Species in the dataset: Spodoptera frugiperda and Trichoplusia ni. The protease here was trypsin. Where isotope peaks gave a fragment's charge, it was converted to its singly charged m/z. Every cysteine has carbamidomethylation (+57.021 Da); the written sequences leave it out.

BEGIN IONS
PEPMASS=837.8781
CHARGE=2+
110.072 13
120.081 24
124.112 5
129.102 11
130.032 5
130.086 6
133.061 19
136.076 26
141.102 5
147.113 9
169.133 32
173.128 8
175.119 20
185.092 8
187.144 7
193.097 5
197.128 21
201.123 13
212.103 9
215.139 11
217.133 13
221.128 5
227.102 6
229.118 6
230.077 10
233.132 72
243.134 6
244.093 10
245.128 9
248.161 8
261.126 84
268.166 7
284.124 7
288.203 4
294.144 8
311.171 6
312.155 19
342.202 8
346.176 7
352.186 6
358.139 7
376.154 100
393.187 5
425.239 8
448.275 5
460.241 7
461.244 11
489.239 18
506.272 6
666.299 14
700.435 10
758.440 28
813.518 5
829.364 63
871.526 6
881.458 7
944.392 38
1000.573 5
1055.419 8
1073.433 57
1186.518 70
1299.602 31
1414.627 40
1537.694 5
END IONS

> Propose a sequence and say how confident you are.
M[+15.9949]LDILEDYCLW[+31.9898]R, highly likely

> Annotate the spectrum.
376.154: b3
261.126: b2
233.132: a2
1186.518: y8
829.364: y5
1073.433: y7
1414.627: y10
944.392: y6
1299.602: y9
136.076: Y immonium
197.128: b2-64
175.119: y1
312.155: b3-64
489.239: b4
666.299: y4
201.123: LD-28 internal
461.244: a4
215.139: LE-28 internal
1055.419: y7-18
342.202: LDI internal
425.239: b4-64
358.139: b3-18
243.134: LE internal
229.118: LD internal
506.272: y3
393.187: y2

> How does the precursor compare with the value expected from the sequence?
We calculate m/z 837.8787, so the error is -0.8 ppm.

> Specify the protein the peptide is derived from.
Chromatin-remodeling complex ATPase chain Iswi isoform X1 (LOC118263544, A0A9R0E964, Spodoptera frugiperda), residues 462 to 473 (other genes whose proteins hold it: 2).